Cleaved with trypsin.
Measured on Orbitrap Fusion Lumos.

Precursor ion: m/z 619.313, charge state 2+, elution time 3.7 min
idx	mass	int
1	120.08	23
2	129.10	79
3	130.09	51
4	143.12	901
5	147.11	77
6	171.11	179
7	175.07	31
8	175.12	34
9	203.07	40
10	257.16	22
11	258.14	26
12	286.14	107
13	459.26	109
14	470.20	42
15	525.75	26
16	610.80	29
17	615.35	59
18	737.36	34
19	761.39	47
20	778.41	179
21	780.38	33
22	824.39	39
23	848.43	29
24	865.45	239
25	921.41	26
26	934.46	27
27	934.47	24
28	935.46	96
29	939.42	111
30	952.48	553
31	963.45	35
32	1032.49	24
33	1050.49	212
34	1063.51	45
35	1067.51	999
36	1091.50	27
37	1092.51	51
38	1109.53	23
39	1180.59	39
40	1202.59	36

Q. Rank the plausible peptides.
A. GIDSSYRPSQK, secure, 99%

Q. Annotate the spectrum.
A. y1-H2O = 129.10, y1-NH3 = 130.09, a2 = 143.12, y1 = 147.11, b2 = 171.11, int. SS = 175.07, int. DS = 203.07, y2-H2O = 257.16, a3 = 258.14, b3 = 286.14, y4 = 459.26, y9-NH3++ = 525.75, p-NH3++ = 610.80, y5 = 615.35, y6-NH3 = 761.39, y6 = 778.41, y7-NH3 = 848.43, y7 = 865.45, y8-H2O = 934.47, y8-NH3 = 935.46, y8 = 952.48, b9 = 963.45, y9-NH3 = 1050.49, a10 = 1063.51, y9 = 1067.51, b10 = 1091.50, y10 = 1180.59

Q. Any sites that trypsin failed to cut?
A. Zero.

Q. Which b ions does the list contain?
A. b2, b3, b9 and b10.

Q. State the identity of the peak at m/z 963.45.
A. You are looking at b9 at m/z 963.45, which corresponds to the first 9 residues (GIDSSYRPS), charge 1+.